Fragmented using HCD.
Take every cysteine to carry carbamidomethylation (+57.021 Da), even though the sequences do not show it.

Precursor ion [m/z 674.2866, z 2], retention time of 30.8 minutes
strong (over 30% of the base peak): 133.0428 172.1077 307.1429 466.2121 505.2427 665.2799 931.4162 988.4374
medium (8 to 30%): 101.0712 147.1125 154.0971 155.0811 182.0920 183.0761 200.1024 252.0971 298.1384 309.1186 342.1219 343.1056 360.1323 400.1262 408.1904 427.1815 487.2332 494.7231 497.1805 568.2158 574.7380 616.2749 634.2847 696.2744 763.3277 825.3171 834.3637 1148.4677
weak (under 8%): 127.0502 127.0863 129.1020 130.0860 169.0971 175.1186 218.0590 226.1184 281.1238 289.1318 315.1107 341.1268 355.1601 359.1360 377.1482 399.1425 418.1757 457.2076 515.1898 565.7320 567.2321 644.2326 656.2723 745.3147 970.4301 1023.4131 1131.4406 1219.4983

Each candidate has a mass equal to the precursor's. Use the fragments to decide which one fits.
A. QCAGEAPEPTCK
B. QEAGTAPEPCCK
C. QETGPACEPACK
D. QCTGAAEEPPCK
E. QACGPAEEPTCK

The answer is QACGPAEEPTCK, option E. b and y ions matched in the spectrum: 11 for A, 3 for B, 4 for C, 3 for D and 16 for E.

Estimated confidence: 0.99
What each peak is:
- 147.11: y(1)
- 307.14: y(2)
- 408.19: y(3)
- 505.24: y(4)
- 634.28: y(5)
- 763.33: y(6)
- 834.36: y(7)
- 931.42: y(8)
- 466.21: y(8)^2
- 988.44: y(9)
- 494.72: y(9)^2
- 1148.47: y(10)
- 574.74: y(10)^2
- 1219.50: y(11)
- 200.10: b(2)
- 360.13: b(3)
- 129.10: y(1)-H2O
- 130.09: y(1)-NH3
- 289.13: y(2)-H2O
- 487.23: y(4)-H2O
- 616.27: y(5)-H2O
- 745.31: y(6)-H2O
- 457.21: y(8)-H2O^2
- 970.43: y(9)-H2O
- 1131.44: y(10)-NH3
- 565.73: y(10)-H2O^2
- 182.09: b(2)-H2O
- 183.08: b(2)-NH3
- 342.12: b(3)-H2O
- 343.11: b(3)-NH3
- 399.14: b(4)-H2O
- 400.13: b(4)-NH3
- 497.18: b(5)-NH3
- 567.23: b(6)-H2O
- 568.22: b(6)-NH3
- 696.27: b(7)-H2O
- 825.32: b(8)-H2O
- 1023.41: b(10)-H2O
- 101.07: a(1)
- 172.11: a(2)
- 665.28: p-H2O^2
- 127.09: int GP-CO
- 155.08: int GP
- 169.10: int PA
- 218.06: int CG
- 226.12: int GPA
- 298.14: int PAE
- 315.11: int CGP
- 341.13: int PTC-H2O
- 355.16: int GPAE
- 359.14: int PTC
- 427.18: int PAEE
- 133.04: immonium C(cam)